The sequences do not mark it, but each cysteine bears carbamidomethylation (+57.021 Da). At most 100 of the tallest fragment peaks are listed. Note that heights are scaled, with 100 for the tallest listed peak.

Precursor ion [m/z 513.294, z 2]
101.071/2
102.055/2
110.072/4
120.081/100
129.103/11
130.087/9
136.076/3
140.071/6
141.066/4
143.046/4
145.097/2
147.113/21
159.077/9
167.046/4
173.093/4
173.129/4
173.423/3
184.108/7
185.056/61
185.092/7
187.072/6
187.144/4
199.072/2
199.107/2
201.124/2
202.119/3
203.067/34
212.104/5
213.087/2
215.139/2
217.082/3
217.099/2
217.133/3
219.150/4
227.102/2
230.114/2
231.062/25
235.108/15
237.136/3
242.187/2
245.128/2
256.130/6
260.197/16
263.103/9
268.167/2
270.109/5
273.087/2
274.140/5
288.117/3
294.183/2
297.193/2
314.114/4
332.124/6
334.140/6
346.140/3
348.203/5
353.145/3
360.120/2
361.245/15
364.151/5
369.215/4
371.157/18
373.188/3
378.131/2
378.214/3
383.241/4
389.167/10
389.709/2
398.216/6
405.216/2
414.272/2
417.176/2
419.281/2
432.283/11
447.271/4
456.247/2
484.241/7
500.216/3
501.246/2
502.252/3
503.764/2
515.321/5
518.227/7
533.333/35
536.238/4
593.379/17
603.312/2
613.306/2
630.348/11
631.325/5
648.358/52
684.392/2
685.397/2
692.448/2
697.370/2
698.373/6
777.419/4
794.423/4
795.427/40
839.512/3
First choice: GEFVPLHVK, 0.90
Chemical formula: C49H76N12O12
Monoisotopic mass: 1024.5706 Da
Explained intensity: 26%
Order not fixed by the main ion series: G1-E2, P5-L6, H7-V8
Peak labels:
102.055  imm E
110.072  imm H
120.081  imm F
129.103  y1-H2O
130.087  y1-NH3
147.113  y1
159.077  a2
187.072  b2
297.193  y5++
334.140  b3
348.203  int. PLH
383.241  y3
447.271  int. VPLH
593.379  y5
692.448  y6
839.512  y7

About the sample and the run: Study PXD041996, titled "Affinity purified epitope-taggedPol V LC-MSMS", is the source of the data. This one is from Arabidopsis thaliana. Conditions of this sample: strain: T87 cell line; material: cultured cells; genotype: stably expressing 3xFLAG-10xHis-NRPE1 and GFP; extract: anti-FLAG affinity purified Pol V complex; medium: JPL3 medium. enzyme=trypsin. Fragment spectra were generated by HCD and measured on Q Exactive.